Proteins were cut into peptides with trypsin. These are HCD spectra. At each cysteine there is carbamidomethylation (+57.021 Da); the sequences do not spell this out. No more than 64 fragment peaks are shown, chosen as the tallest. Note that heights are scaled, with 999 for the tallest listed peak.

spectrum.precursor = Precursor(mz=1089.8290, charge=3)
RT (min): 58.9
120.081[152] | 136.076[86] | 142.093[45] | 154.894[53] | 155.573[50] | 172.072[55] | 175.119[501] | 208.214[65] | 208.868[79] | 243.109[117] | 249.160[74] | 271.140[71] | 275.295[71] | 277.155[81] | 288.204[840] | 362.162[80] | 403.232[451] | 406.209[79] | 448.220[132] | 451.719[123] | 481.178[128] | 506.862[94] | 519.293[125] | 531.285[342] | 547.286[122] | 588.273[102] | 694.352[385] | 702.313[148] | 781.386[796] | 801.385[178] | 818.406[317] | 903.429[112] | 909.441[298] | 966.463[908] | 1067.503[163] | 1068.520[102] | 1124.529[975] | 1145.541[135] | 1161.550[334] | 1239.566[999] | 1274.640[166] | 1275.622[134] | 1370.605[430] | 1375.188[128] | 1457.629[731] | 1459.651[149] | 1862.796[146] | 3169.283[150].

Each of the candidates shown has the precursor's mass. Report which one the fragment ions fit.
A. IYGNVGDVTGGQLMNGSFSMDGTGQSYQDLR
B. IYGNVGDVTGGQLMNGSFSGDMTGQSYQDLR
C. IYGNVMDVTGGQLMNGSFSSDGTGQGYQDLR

Choice A (IYGNVGDVTGGQLMNGSFSMDGTGQSYQDLR). Matched fragment ions of the b and y series: 20 for A, 18 for B and 8 for C.

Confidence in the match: almost certain
Identified fragments: y1 175.119; y2 288.204; y3 403.232; y4 531.285; y5 694.352; y6 781.386; y7 909.441; y8 966.463; y9 1067.503; y10 1124.529; y11 1239.566; y12 1370.605; y13 1457.629; y17 1862.796; b2 277.155; b4 448.220; b5 547.286; b8 818.406; b12 1161.550; b13 1274.640; b7-NH3 702.313; b8-NH3 801.385; a2 249.160; a5 519.293; GN internal 172.072; GGQ internal 243.109; GNV internal 271.140; FSMD internal 481.178; immonium F 120.081; immonium Y 136.076